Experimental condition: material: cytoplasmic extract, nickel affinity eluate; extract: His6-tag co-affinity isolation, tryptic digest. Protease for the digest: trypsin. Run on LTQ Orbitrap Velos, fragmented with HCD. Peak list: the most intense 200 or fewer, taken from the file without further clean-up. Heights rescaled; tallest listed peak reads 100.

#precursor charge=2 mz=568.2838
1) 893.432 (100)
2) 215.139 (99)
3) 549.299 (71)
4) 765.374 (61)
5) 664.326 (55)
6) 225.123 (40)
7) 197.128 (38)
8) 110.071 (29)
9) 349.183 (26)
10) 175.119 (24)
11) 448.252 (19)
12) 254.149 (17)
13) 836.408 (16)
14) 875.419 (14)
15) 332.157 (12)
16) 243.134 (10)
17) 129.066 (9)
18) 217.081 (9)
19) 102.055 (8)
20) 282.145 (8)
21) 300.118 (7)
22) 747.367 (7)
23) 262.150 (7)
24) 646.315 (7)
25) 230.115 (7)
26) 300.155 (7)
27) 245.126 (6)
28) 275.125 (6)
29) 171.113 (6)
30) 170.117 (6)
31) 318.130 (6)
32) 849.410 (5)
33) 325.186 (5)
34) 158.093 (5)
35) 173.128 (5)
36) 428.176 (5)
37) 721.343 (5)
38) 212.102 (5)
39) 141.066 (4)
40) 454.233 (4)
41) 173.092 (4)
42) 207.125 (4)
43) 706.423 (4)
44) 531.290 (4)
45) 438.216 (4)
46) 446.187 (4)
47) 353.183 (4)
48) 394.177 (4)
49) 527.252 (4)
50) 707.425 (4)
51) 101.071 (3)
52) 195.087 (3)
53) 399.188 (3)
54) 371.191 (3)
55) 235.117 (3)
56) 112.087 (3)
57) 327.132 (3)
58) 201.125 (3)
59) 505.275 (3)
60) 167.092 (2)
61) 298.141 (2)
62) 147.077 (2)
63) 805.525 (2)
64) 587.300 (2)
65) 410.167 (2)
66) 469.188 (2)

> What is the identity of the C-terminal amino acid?
Arginine (R)

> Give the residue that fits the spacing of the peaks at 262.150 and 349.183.
Between the peaks lies a gap of 87.033, matching serine (S), for which the residue mass is 87.032.

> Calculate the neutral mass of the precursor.
By the relation M = (m/z − 1.00728) × 2, M is 1134.553 Da.

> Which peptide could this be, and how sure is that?
ELGATDTVSSR - 0.99

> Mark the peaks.
ion	m/z
int. GA-CO	101.071
a1	102.055
immonium R-NH3	112.087
int. GA	129.066
y1-NH3	158.093
int. LG	171.113
int. AT	173.092
int. TV-CO	173.128
y1	175.119
int. TV	201.125
int. GAT-H2O	212.102
a2	215.139
int. TD	217.081
b2-H2O	225.123
int. GAT	230.115
b2	243.134
y2-NH3	245.126
y2	262.150
b3-H2O	282.145
int. TDT-H2O	300.118
b3	300.155
int. TDT	318.130
y3-NH3	332.157
y3	349.183
b4-H2O	353.183
b4	371.191
y9-H2O++	438.216
y4	448.252
b5-H2O	454.233
y5-H2O	531.290
y5	549.299
y6-H2O	646.315
y6	664.326
y7-H2O	747.367
y7	765.374
y8	836.408
y9-H2O	875.419
y9	893.432

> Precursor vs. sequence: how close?
Using the theoretical m/z of 568.2831, one obtains an error of +1.2 ppm.